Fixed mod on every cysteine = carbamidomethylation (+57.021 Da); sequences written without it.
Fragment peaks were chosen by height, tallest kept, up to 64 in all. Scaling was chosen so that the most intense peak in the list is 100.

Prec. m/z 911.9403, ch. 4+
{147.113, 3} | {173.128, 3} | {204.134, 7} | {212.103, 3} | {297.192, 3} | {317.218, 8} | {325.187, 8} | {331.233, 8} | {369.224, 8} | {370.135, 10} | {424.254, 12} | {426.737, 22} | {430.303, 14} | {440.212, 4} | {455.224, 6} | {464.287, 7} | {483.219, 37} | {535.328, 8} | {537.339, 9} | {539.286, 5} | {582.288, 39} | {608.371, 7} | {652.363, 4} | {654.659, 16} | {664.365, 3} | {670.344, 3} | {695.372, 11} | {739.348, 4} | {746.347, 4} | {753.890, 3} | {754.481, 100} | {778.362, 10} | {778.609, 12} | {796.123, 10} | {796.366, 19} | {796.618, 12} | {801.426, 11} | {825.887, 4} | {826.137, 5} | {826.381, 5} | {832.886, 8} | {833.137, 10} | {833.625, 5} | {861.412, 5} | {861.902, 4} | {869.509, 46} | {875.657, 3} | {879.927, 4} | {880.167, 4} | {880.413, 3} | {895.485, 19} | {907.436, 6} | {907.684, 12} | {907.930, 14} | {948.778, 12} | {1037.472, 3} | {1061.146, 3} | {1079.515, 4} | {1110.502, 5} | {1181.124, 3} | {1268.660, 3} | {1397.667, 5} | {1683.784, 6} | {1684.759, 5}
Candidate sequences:
  ERVVRPDSELGERPPEDNQSFQYDHEAFLGK 0.90
Modified residues: none
Formula: C158H238N46O54
Monoisotopic mass: 3643.7292 Da
Precursor error: +0.8 ppm
Matched intensity: 23%
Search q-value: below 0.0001
Protein: Reticulocalbin-1 (RCN1, Q15293)
Residues: 36-66
Taxon: Homo sapiens
Residues whose order the peaks leave open: E1-P6, S8-D17, N18-Q22, Y23-D24
Fragment ions:
147.113,y1 +K
204.134,y2 +G
317.218,y3 +L
464.287,y4 +F
535.328,y5 +A
664.365,y6 +E
801.426,y7 +H
1079.515,y9 +YD
1683.784,y14
369.224,b6^2
426.737,b7^2 +D
654.659,b17^3
948.778,b24^3
1037.472,b26^3 +HE
753.890,b13-17^2
907.436,precursor-18^4
907.684,precursor-17^4
907.930,precursor-17^4 13C

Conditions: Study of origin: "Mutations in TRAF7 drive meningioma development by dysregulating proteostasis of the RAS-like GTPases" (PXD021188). The sample was prepared from Homo sapiens. Experimental condition: material: primary meningeal cells; extract: tryptic digest, total proteome. The peptides result from digestion with trypsin. Acquired on Q Exactive HF.